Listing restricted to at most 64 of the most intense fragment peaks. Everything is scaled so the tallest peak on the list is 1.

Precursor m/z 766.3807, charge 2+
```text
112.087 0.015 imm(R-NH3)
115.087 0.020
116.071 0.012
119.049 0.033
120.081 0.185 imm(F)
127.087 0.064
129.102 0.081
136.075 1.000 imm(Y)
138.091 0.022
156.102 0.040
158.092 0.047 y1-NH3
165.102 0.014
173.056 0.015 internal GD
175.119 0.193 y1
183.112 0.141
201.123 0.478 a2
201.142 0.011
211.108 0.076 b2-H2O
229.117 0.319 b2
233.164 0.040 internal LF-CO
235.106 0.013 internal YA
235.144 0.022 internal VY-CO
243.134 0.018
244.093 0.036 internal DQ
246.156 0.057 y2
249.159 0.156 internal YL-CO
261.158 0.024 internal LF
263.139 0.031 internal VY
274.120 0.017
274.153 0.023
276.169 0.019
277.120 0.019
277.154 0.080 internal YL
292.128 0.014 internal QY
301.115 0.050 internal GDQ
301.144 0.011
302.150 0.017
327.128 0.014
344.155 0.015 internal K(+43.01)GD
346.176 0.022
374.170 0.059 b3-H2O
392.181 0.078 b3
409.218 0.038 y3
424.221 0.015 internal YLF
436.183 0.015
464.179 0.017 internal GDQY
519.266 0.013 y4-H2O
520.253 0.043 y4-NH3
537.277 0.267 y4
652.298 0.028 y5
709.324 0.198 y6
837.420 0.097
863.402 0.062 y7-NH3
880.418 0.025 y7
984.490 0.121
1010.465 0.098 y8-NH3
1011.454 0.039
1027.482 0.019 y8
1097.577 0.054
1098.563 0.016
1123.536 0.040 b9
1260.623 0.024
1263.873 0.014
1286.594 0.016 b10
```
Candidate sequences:
1. EVYLFK(+43.01)GDQYAR [65%]
Neutral mass: 1530.747 Da

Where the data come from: Proteins were proteolysed with trypsin. Note that fragmentation was by HCD.